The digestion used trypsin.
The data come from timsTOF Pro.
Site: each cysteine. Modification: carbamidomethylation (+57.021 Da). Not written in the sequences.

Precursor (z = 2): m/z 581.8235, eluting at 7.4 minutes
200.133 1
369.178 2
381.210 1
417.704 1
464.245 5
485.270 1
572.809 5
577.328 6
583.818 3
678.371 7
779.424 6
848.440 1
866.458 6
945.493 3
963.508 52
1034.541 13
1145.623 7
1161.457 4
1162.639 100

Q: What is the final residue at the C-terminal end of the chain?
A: Arginine, i.e. R.

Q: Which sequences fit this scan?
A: KAPSTTITTSR
Posterior probability: 99%

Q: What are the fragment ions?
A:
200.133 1 ?
369.178 2 ?
381.210 1 y7-H2O²⁺
417.704 1 ?
464.245 5 y4
485.270 1 b5
572.809 5 ?
577.328 6 y5
583.818 3 ?
678.371 7 y6
779.424 6 y7
848.440 1 y8-H2O
866.458 6 y8
945.493 3 y9-H2O
963.508 52 y9
1034.541 13 y10
1145.623 7 ?
1161.457 4 ?
1162.639 100 parent

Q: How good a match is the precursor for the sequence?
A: That is an error of -2.5 ppm, since the calculated m/z is 581.8250.